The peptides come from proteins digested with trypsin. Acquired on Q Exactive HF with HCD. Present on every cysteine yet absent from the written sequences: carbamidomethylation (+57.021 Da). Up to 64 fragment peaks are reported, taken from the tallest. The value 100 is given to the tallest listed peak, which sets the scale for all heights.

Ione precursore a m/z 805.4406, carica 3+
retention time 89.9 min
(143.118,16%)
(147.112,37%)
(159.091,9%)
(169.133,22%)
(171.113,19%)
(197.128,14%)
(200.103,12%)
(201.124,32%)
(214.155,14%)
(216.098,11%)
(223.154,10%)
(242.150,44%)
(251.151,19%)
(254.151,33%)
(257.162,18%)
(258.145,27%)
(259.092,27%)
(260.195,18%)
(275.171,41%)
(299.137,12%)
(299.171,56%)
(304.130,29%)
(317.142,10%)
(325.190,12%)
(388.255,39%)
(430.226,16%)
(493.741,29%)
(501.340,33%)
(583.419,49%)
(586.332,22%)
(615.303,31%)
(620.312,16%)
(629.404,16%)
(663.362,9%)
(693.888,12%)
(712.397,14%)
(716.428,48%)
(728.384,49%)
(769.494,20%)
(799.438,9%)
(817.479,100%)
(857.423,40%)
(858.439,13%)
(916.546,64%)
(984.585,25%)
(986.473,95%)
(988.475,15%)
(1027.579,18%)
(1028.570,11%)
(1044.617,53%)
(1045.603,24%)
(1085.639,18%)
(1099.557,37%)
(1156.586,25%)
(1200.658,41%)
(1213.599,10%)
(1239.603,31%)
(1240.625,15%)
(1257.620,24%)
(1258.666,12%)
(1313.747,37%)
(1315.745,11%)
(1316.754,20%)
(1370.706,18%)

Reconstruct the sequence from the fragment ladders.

The uncharged mass of the precursor at m/z 805.4406 (3+) is 2413.300 Da.

y ladder from the C-terminus, baseline water + proton = 19.018:
y1 147.112: +128.094 = K
y2 275.171: +128.059 = Q
y3 388.255: +113.084 = L/I
y4 501.340: +113.085 = L/I
y5 629.404: +128.064 = Q
y6 716.428: +87.024 = S
y7 817.479: +101.051 = T
y8 916.546: +99.067 = V
y9 1044.617: +128.071 = Q
MH+ minus the last y ion: 1369.69 = residues left unassigned

The b ladder begins at 1.007 (a proton) and is read from the N-terminus:
b2 317.142: +316.135 = perhaps C(+57.02) + R (order unknown)
b3 430.226: +113.084 = L/I
b5 615.303: +185.077 = perhaps A + N, or G + Q (order unknown)
b6 728.384: +113.081 = L/I
b7 857.423: +129.039 = E
b8 986.473: +129.050 = E
b9 1099.557: +113.084 = L/I
b10 1156.586: +57.029 = G
b11 1257.620: +101.034 = T
b12 1370.706: +113.086 = L/I

That gives (316.135 Da)L(185.077 Da)LEELGTLQVTSQLLQK; these steps do not settle the rest. I and L are not distinguished.

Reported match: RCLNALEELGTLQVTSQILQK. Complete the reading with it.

RC[Carbamidomethyl] accounts for the 316.135 gap (calc. 316.132).
NA accounts for the 185.077 gap (calc. 185.080).
Peptide mass: 2413.300 Da (calculated).

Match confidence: 99%
Peak annotations: internal-LG-28 143.118; y1 147.112; internal-LG 171.113; internal-VT 201.124; internal-LQ-28 214.155; internal-SQ 216.098; internal-LQ 242.150; y2-18 257.162; y2-17 258.145; internal-EE 259.092; y2 275.171; internal-LNA 299.171; b2 317.142; y3 388.255; b3 430.226; b8^2 493.741; y4 501.340; b5 615.303; b11-18^2 620.312; y5 629.404; y6 716.428; b6 728.384; parent-18^3 799.438; y7 817.479; b7 857.423; y8 916.546; b8 986.473; y9-17 1027.579; y9 1044.617; b9 1099.557; b10 1156.586; b11-18 1239.603; b11 1257.620; y12 1315.745; b12 1370.706